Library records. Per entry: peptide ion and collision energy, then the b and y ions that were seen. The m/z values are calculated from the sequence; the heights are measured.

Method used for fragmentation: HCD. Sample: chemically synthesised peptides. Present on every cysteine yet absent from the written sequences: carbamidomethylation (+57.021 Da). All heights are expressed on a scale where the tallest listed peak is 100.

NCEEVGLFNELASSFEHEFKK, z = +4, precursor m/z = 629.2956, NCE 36
147.113   62% <y1>
275.081   80% <b2>
275.208   20% <y2>
404.123   42% <b3>
422.276   24% <y3>
482.748   12% <y7++>
526.264   25% <y8++>
533.166   63% <b4>
551.319   28% <y4>
569.780   72% <y9++>
605.299   100% <y10++>
632.234   19% <b5>
661.841   37% <y11++>
688.378   57% <y5>
689.256   50% <b6>
726.362   17% <y12++>
783.383   28% <y13++>
802.340   36% <b7>
817.420   33% <y6>
856.918   15% <y14++>
964.489   30% <y7>
1051.521   43% <y8>
1120.547   13% <y19++>
1138.553   66% <y9>
1209.590   54% <y10>
1322.674   12% <y11>

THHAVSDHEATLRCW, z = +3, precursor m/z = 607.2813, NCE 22
239.114   64% <b2>
376.173   9% <b3>
443.202   9% <b8++>
507.723   27% <b9++>
543.242   9% <b10++>
722.836   18% <y12++>
791.365   100% <y13++>
806.398   18% <y6>

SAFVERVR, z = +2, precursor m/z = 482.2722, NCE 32
159.076   51% <b2>
175.119   100% <y1>
274.187   21% <y2>
280.169   5% <y4++>
306.145   55% <b3>
329.703   12% <y5++>
403.238   76% <y6++>
405.213   7% <b4>
430.288   23% <y3>
438.756   38% <y7++>
534.256   2% <b5>
559.331   27% <y4>
658.399   29% <y5>
690.357   42% <b6>
789.425   45% <b7>
805.468   21% <y6>